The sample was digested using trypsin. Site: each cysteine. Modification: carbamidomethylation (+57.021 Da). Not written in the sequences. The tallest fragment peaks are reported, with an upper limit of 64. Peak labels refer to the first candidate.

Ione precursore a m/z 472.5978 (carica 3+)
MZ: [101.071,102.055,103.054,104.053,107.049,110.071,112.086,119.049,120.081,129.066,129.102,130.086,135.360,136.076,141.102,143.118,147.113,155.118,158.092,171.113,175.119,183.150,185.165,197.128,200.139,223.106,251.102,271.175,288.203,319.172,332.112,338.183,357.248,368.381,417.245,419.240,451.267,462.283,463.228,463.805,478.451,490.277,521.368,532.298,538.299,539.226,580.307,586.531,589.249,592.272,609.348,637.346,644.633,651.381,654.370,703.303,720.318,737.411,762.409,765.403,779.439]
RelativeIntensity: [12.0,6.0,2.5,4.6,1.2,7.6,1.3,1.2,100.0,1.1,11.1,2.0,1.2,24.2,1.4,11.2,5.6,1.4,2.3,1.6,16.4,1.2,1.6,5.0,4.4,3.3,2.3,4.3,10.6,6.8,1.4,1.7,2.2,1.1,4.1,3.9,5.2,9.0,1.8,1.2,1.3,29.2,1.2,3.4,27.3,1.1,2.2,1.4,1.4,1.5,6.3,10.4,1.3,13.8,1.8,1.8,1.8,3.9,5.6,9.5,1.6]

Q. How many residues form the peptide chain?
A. It contains 11 residues.

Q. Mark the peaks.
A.
101.071  Imm-Q
112.086  Imm-R-NH3
120.081  b(2)-NH3(2+)
136.076  Imm-Y
158.092  y(1)-NH3
175.119  y(1)
223.106  internal-SY-CO
251.102  internal-SY
271.175  y(2)-NH3
288.203  y(2)
419.240  b(3)
451.267  y(3)
462.283  a(4)
490.277  b(4)
538.299  y(4)
609.348  a(5)
637.346  b(5)
651.381  y(5)
737.411  a(6)
762.409  y(6)-NH3
765.403  b(6)
779.439  y(6)

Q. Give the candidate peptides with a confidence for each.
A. RVYAFQISYLR (prob. 0.99)